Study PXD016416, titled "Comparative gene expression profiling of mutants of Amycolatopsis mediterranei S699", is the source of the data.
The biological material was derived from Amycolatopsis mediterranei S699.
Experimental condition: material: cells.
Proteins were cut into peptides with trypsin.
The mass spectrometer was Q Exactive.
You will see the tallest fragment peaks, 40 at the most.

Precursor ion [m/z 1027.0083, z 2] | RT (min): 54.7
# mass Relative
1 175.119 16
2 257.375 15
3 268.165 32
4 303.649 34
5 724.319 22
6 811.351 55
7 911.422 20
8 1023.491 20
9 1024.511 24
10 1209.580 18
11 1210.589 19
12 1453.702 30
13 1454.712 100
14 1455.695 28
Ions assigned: 811.351 y7 | 268.165 b3-18 | 1453.702 y12 | 724.319 y6 | 1023.491 y9 | 1210.589 y10 13C | 1209.580 y10 | 175.119 y1
Rank 1: ATLAAGDPFWLVSGYEEAR (90%)
Modifications: none | Molecular formula: C94H137N23O29 | Calculated monoisotopic mass: 2051.9953 Da | Error: +3.3 ppm | Matched intensity: 49% | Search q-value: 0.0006 | Protein: Cytochrome P450 (RAM_03335, A0A9R0U625)